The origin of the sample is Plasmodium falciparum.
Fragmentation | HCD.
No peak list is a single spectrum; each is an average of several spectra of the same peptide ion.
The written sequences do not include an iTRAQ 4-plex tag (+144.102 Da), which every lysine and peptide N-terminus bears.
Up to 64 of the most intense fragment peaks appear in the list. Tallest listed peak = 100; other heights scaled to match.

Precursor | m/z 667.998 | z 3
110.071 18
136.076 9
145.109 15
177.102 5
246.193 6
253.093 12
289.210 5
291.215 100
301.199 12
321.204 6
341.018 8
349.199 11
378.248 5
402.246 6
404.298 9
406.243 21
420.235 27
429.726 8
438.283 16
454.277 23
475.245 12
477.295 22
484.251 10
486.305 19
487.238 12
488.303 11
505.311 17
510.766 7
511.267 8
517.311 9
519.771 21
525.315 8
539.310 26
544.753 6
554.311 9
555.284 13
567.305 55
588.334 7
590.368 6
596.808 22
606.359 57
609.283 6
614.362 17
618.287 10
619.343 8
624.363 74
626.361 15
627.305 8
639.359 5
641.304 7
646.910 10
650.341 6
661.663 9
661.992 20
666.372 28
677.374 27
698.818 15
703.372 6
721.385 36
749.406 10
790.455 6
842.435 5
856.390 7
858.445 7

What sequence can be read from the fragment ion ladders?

The precursor sits at m/z 667.998 with charge 3+, so the neutral mass is 2000.972 Da.

y ladder, read from the C-terminal end, beginning with water plus a proton (19.018):
y1 291.215: +272.197 = K(+144.10)
y2 406.243: +115.028 = D
y3 505.311: +99.068 = V
y4 606.359: +101.048 = T
y5 721.385: +115.026 = D
y6 858.445: +137.060 = H
Delta (MH+ - last y): 1143.53 = a stretch of undetermined residues

We read the b series from the N-terminus, starting from a proton (1.007):
b2 349.199: +348.192 = possibly F + G, after taking off the terminal +144.10 (order not shown)
b3 420.235: +71.036 = A
b4 567.305: +147.070 = F
b5 666.372: +99.067 = V

Between the cleavages of b 666.372 and y 858.445, by the precursor mass: 478.17 = a stretch of undetermined residues

That gives <348.192>AFV<478.17>HDTVDK; these steps do not settle the rest.

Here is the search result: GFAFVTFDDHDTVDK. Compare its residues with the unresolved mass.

348.192: [+144.1021]-GF, 348.192 by calculation
478.17: TFDD, 478.170 by calculation
Total: 2000.972 Da calculated, 2000.972 Da from the precursor.

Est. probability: 99%
Identified fragments: 291.215 [y1] | 606.359 [y4] | 567.305 [b4] | 721.385 [y5] | 666.372 [b5] | 420.235 [b3] | 539.310 [a4] | 406.243 [y2] | 661.992 [parent-H2O^3] | 110.071 [imm(H)] | 505.311 [y3] | 698.818 [b11^2] | 145.109 [cleaved tag] | 253.093 [internal DH] | 487.238 [y7^2] | 349.199 [b2] | 749.406 [b6-H2O] | 618.287 [y9^2] | 429.726 [y6^2] | 641.304 [b10^2] | 858.445 [y6] | 856.390 [b14^2] | 544.753 [y8^2] | 703.372 [y5-H2O] | 609.283 [y9-H2O^2] | 321.204 [a2]